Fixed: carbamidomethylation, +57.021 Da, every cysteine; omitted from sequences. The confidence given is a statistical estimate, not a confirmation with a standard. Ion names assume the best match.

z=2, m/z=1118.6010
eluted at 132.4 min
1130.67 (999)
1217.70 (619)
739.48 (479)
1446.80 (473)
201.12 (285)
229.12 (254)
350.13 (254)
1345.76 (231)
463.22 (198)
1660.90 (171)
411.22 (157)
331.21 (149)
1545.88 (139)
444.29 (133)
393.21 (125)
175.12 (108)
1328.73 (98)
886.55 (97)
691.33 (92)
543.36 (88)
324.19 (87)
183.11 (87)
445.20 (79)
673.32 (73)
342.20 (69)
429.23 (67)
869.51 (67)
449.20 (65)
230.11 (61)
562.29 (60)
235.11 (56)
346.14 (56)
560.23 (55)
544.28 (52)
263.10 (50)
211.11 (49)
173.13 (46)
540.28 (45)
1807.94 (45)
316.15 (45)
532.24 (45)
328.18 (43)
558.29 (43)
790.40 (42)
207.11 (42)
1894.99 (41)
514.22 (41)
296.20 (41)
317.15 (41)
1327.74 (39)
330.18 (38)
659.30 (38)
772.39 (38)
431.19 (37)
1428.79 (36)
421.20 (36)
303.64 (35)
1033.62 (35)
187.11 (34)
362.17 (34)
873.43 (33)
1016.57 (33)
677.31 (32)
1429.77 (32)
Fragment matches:
| m/z | ion |
|---|---|
| 175.12 | y1 |
| 331.21 | y3 |
| 444.29 | y4 |
| 543.36 | y5 |
| 739.48 | y7 |
| 886.55 | y8 |
| 1033.62 | y9 |
| 1130.67 | y10 |
| 1217.70 | y11 |
| 1345.76 | y12 |
| 1446.80 | y13 |
| 1545.88 | y14 |
| 1660.90 | y15 |
| 1894.99 | y17 |
| 229.12 | b2 |
| 342.20 | b3 |
| 429.23 | b4 |
| 691.33 | b6 |
| 790.40 | b7 |
| 869.51 | y8-17 |
| 1327.74 | y12-18 |
| 1328.73 | y12-17 |
| 1428.79 | y13-18 |
| 1429.77 | y13-17 |
| 211.11 | b2-18 |
| 324.19 | b3-18 |
| 411.22 | b4-18 |
| 558.29 | b5-18 |
| 673.32 | b6-18 |
| 772.39 | b7-18 |
| 873.43 | b8-18 |
| 201.12 | a2 |
| 207.11 | internal SF-28 |
| 230.11 | internal TQ |
| 235.11 | internal SF |
| 263.10 | internal FD |
| 296.20 | internal PVV |
| 316.15 | internal DVT |
| 317.15 | internal TQS |
| 350.13 | internal SFD |
| 362.17 | internal FDV |
| 449.20 | internal SFDV |
| 463.22 | internal LSFD |
Interpretation: EVLSFDVTQSPFFPVVLGVR
Conf.: 0.99
Lower-ranked matches: none in contention
PTMs: none; Intensity explained: 85%; Bonds covered: 16 of 19; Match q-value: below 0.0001; Neutral mass: 2235.187 Da; Residues whose order the peaks leave open: E1-V2, P14-V15, G18-V19

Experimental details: The study covers Caenorhabditis elegans and Homo sapiens. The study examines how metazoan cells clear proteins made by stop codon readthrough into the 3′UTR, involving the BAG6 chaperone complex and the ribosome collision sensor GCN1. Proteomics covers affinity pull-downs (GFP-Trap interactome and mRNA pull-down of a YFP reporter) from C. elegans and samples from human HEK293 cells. Protein cleavage by trypsin. The instrument was Q Exactive HF, and the fragmentation method was HCD.